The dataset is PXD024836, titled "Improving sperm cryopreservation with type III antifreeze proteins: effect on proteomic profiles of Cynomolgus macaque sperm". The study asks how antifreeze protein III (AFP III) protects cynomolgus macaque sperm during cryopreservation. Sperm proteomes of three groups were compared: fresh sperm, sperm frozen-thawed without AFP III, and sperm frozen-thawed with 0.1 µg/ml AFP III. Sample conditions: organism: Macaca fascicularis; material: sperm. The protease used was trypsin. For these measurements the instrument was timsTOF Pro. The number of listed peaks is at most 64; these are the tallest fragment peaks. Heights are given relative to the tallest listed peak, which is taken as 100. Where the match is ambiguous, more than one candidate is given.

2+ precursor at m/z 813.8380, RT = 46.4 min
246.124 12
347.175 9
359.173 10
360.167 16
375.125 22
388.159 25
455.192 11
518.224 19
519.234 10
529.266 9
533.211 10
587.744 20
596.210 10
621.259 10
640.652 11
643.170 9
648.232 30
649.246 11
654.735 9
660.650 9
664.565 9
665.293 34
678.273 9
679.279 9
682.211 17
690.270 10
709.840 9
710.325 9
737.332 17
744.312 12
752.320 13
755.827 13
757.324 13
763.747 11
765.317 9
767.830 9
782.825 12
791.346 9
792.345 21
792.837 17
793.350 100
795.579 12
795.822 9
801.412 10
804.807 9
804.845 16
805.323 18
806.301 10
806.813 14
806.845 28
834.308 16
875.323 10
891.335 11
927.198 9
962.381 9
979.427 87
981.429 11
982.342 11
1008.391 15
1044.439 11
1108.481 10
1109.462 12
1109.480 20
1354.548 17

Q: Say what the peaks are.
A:
518.224  y5
665.293  y6
793.350  y8
979.427  y9
1108.481  y10
388.159  b3
648.232  b5
834.308  b6
891.335  b7
962.381  b8
1109.462  b9
246.124  a2
360.167  a3
804.845  prec-H2O^2+
805.323  prec-NH3^2+
359.173  int. INM

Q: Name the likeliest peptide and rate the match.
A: C(+57.02)INMEWGAFGDNGR - 0.99

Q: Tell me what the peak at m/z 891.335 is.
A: m/z 891.335 is assigned as b7, that is, the first 7 residues (CINMEWG), charge 1+.

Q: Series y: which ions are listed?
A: y5, y6, y8, y9 and y10.